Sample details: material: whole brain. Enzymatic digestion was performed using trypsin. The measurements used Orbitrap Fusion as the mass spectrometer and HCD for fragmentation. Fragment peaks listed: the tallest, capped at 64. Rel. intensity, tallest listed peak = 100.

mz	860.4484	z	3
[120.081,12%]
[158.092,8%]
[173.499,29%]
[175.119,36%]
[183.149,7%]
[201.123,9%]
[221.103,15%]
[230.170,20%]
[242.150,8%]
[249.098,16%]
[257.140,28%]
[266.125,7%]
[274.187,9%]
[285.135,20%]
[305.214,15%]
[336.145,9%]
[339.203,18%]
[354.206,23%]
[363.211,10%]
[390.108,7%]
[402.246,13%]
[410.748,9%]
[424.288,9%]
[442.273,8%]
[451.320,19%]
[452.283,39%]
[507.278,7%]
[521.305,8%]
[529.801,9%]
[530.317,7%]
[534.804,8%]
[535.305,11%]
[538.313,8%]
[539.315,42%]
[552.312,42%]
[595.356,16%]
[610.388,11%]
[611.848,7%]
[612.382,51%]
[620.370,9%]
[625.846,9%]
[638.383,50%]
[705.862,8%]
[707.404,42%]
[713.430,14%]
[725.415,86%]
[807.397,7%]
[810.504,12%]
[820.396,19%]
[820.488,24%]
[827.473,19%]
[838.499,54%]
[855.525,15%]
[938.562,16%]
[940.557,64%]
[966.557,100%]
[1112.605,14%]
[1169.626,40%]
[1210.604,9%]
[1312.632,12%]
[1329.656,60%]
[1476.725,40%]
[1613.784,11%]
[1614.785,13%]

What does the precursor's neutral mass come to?
Applying (m/z − 1.00728) × 3 yields 2578.323 Da.

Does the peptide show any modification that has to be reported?
Yes, a TMTpro tag on the N-terminus and carbamidomethylation on C9.

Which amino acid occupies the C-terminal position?
Residue: arginine (R).

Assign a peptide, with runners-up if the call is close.
#1 [+304.2071]-FSVSLQHFC[+57.0215]GGDLNTPIQVR: 0.99

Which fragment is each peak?
966.557,b6
725.415,b4
940.557,y8
1329.656,y12
838.499,b5
612.382,y5
638.383,b3
552.312,b7++
707.404,b4-H2O
539.315,b2
1169.626,y11
1476.725,y13
452.283,b1
175.119,y1
257.140,HF-CO internal
820.488,b5-H2O
285.135,HF internal
820.396,b12++
827.473,y7
339.203,PIQ internal
938.562,a6
595.356,y5-NH3
305.214,intact tag
713.430,y6
1112.605,y10
1614.785,y14 isotope
402.246,y3
120.081,imm. F
810.504,a5
1312.632,y12-NH3
1613.784,y14
610.388,a3
424.288,a1
625.846,b8++
620.370,b3-H2O
201.123,SL internal
274.187,y2
242.150,LQ internal
158.092,y1-NH3
705.862,b9++
521.305,b2-H2O
266.125,QH internal
390.108,C[+57.0215]GGD internal
807.397,y14++

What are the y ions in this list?
y1, y2, y3, y5, y6, y7, y8, y10, y11, y12, y13 and y14.

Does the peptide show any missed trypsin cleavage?
Zero missed sites.

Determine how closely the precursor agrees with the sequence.
Since the calculated m/z is 860.4502, the error works out to -2.1 ppm.